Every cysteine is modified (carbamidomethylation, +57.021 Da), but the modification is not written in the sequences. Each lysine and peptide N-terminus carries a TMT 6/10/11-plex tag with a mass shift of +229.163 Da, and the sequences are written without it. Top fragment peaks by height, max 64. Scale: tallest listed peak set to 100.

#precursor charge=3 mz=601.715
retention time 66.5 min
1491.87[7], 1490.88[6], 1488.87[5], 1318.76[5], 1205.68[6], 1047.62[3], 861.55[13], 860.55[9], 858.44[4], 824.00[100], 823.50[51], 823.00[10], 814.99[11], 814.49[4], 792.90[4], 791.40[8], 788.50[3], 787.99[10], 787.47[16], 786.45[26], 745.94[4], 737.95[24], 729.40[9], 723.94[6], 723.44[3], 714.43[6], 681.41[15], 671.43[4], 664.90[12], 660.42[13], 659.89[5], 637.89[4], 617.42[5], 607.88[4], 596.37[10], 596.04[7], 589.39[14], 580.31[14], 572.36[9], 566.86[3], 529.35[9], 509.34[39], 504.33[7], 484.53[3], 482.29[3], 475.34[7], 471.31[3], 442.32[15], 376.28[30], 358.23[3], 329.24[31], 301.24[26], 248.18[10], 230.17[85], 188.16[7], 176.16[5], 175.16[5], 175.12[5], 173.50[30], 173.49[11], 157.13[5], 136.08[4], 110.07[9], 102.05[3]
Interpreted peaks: 230.17 -> intact tag | 301.24 -> a_1 | 329.24 -> b_1 | 376.28 -> y_1 | 442.32 -> b_2 | 475.34 -> y_2 | 509.34 -> y_5^2 | 529.35 -> b_3 | 566.86 -> y_6^2 | 572.36 -> b_7^2 | 589.39 -> y_3 | 596.04 -> precursor-NH3^3 | 596.37 -> precursor-NH3^3 iso1 | 607.88 -> b_8^2 | 637.89 -> y_8^2 | 660.42 -> y_4 | 664.90 -> b_9^2 | 671.43 -> b_5 | 681.41 -> y_9^2 | 714.43 -> b_10^2 | 737.95 -> y_10^2 | 786.45 -> b_6
Candidate sequences: {"VLSAADKANVK": "99%"}
Monoisotopic mass: 1802.1234 Da | Cleavages seen: 9 of 10 | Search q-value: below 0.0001

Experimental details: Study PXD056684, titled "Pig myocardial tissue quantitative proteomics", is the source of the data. The material is from Sus scrofa domesticus. Experimental condition: strain: Large White; material: myocardial tissue. Digest: trypsin. Data were collected with HCD fragmentation on Orbitrap Fusion.